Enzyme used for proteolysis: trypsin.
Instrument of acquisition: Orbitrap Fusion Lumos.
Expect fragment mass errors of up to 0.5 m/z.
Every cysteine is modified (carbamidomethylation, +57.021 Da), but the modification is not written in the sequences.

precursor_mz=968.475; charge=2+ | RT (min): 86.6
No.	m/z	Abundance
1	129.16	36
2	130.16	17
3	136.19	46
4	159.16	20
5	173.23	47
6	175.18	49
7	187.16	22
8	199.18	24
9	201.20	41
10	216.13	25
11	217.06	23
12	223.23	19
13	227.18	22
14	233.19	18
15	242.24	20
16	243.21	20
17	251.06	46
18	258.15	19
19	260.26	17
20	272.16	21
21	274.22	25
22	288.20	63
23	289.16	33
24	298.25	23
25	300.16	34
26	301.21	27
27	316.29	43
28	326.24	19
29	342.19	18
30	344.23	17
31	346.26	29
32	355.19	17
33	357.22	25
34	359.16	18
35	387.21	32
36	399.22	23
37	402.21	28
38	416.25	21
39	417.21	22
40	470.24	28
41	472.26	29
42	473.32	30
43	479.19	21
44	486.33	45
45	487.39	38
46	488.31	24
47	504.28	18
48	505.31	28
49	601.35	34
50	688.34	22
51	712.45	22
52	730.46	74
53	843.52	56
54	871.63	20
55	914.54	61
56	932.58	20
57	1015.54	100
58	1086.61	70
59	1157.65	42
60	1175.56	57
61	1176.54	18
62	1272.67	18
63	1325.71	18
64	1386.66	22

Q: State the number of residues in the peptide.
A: The peptide is 18 residues long.

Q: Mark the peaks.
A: y(1) +R = 175.18 | y(3) +IN = 402.21 | y(4) +A = 473.32 | y(5) +Q = 601.35 | y(6) +E = 730.46 | y(7) +I = 843.52 | y(8) +A = 914.54 | y(9) +T = 1015.54 | y(10) +A = 1086.61 | y(11) +A = 1157.65 | y(12) +D = 1272.67 | y(13) +N = 1386.66 | b(2) +YS = 251.06 | b(4) +LD = 479.19 | y(2)-NH3 = 272.16 | y(6)-H2O = 712.45 | b(2)-H2O = 233.19 | b(3)-H2O = 346.26 | a(2) = 223.23

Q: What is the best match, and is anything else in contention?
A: YSLDANDAATAIEQAINR, 0.99

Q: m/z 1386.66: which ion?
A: For m/z 1386.66, the assignment is y(13): the last 13 residues (NDAATAIEQAINR), charge 1+.